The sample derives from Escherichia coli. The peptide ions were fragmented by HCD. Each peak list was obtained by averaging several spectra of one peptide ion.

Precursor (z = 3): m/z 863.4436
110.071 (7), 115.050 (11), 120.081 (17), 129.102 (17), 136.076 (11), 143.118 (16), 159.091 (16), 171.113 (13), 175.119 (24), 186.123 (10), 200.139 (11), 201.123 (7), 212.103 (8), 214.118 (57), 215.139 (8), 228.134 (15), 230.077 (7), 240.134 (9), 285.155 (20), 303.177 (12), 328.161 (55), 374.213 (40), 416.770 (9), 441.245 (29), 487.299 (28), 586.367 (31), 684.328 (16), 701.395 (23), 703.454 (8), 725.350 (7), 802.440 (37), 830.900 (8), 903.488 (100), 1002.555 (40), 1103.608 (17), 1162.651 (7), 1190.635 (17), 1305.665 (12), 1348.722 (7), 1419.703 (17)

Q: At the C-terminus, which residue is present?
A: That is arginine (R).

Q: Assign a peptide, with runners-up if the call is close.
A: (carb)-AVNLNEGTLTLNDSTVTTDVIAQR (confidence 0.99)

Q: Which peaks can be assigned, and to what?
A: 115.050 b1+; 175.119 y1+; 186.123 a2+; 200.139 NL-CO internal; 201.123 TV internal; 214.118 b2+; 215.139 TL internal; 228.134 NL internal; 230.077 ND internal; 303.177 y2+; 328.161 b3+; 374.213 y3+; 441.245 b4+; 487.299 y4+; 586.367 y5+; 684.328 b6+; 701.395 y6+; 802.440 y7+; 903.488 y8+; 1002.555 y9+; 1103.608 y10+; 1190.635 y11+; 1305.665 y12+; 1419.703 y13+